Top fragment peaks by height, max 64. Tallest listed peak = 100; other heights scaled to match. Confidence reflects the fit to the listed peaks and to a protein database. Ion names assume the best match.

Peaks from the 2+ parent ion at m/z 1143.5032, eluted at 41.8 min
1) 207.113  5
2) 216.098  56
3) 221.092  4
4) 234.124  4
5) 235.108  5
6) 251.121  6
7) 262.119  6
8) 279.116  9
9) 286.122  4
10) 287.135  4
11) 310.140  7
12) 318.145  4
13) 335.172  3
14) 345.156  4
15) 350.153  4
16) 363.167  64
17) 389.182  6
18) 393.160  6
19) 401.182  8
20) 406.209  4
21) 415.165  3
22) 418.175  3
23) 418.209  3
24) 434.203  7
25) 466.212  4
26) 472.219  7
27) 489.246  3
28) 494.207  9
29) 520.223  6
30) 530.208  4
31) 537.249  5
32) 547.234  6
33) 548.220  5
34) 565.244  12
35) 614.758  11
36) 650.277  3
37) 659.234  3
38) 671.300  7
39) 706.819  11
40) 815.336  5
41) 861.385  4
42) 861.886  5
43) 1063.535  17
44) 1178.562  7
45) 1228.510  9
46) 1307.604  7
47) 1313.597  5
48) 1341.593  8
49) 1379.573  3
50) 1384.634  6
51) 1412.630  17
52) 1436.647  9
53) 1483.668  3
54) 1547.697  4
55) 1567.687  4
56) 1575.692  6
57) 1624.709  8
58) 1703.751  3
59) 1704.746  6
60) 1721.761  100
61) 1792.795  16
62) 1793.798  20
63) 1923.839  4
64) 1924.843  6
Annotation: 1721.761 -> y16+ | 363.167 -> b3+ | 216.098 -> b2+ | 1793.798 -> y17+ isotope | 1063.535 -> y10+ | 1792.795 -> y17+ | 565.244 -> b5+ | 279.116 -> int(FM) | 1436.647 -> y13+ | 494.207 -> b4+ | 1624.709 -> y15+ | 1307.604 -> y12+ | 1178.562 -> y11+ | 310.140 -> y3+ | 1704.746 -> y16-NH3+ | 547.234 -> b5-H2O+ | 393.160 -> int(NFM) | 1924.843 -> y18+ isotope | 262.119 -> int(NF) | 251.121 -> int(FM-CO) | 548.220 -> b5-NH3+ | 207.113 -> int(AY-CO) | 861.886 -> y16++ isotope | 537.249 -> a5+ | 235.108 -> int(AY) | 1923.839 -> y18+ | 345.156 -> b3-H2O+ | 350.153 -> int(FMA) | 221.092 -> int(YG) | 466.212 -> a4+ | 861.385 -> y16++ | 234.124 -> int(NF-CO) | 1567.687 -> y14+ | 286.122 -> int(PGM) | 1379.573 -> b12+ | 415.165 -> int(PGME) | 335.172 -> a3+ | 1703.751 -> y16-H2O+ | 659.234 -> int(PGMEED)
Top hit: TNFMAPGMEEDRPMGQIAYGA 0.99
Mods: none | Chemical formula: C97H148N26O32S3 | Precursor mass error: +0.1 ppm | Matched intensity: 75% | Bond coverage: 12 of 20 | Protein match: NADH-ubiquinone oxidoreductase 78 kDa subunit, mitochondrial (CTHT_0005960, G0RYA1) | Position in protein: 730-750 | Neutral mass: 2284.992 Da

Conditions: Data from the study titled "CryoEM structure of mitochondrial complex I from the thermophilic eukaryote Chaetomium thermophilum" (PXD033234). Species: Thermochaetoides thermophila. Experimental condition: material: purified mitochondrial complex I. The protease used was trypsin. Fragmentation by HCD; spectra measured on Orbitrap Fusion Lumos.